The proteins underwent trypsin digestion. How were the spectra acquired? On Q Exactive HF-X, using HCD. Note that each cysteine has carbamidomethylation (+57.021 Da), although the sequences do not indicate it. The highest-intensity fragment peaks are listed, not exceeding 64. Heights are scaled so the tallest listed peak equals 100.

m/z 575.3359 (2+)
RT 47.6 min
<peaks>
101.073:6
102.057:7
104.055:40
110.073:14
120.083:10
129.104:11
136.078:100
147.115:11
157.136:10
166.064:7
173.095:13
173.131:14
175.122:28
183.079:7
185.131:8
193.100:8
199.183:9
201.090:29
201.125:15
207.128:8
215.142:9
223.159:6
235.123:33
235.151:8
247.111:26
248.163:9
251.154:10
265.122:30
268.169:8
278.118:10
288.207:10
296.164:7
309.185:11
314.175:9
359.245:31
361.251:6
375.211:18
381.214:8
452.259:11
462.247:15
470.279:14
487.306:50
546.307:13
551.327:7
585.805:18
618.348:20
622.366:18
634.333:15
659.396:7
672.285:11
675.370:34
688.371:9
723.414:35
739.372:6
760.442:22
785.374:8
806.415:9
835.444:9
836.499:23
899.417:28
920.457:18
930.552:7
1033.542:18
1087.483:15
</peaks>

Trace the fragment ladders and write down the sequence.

The precursor is at m/z 575.3359, its charge is 2+, and its neutral mass is 1148.657 Da.

y ladder, starting at 19.018 for water plus a proton, read from the C-terminus:
y1 147.115: +128.097 = K
y3 381.214: +234.099 = tentatively A + Y, or F + S, or H + P, order unknown
y4 452.259: +71.045 = A
y5 551.327: +99.068 = V
y6 622.366: +71.039 = A
y7 723.414: +101.048 = T
y8 836.499: +113.085 = L/I
End of the y ladder to MH+: 313.17 = an unassigned stretch

With a proton (1.007) as the starting point, the b ladder from the N-terminus reads:
b2 201.090: +200.083 = tentatively A + E, order unknown
b3 314.175: +113.085 = L/I

Partial sequence: [gap 200.083]LLTAVA[gap 234.099]K. L stands for leucine or isoleucine, which have the same mass.

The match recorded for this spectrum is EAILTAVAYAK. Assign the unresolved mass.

Gap 200.083 -> EA (200.080)
Gap 234.099 -> YA (234.100)
The whole peptide comes to 1148.644 Da, against 1148.657 measured.

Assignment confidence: almost certain
Fragment ions: Y immonium at 136.08, y7 at 723.41, b2 at 201.09, y8 at 836.50, y6 at 622.37, y2-NH3 at 201.13, a2 at 173.10, y4 at 452.26, y1 at 147.12, y1-H2O at 129.10, b3 at 314.18, y3 at 381.21, b2-H2O at 183.08, a1 at 102.06, y5 at 551.33, b3-H2O at 296.16
Looks chimeric with: EYYPHLNMGMQAIR (3+, m/z 574.95): y1 at 175.12, y2 at 288.21, y3 at 359.25, y4 at 487.31, y5 at 618.35, y6 at 675.37, y7 at 806.42, y8 at 920.46, y9 at 1033.54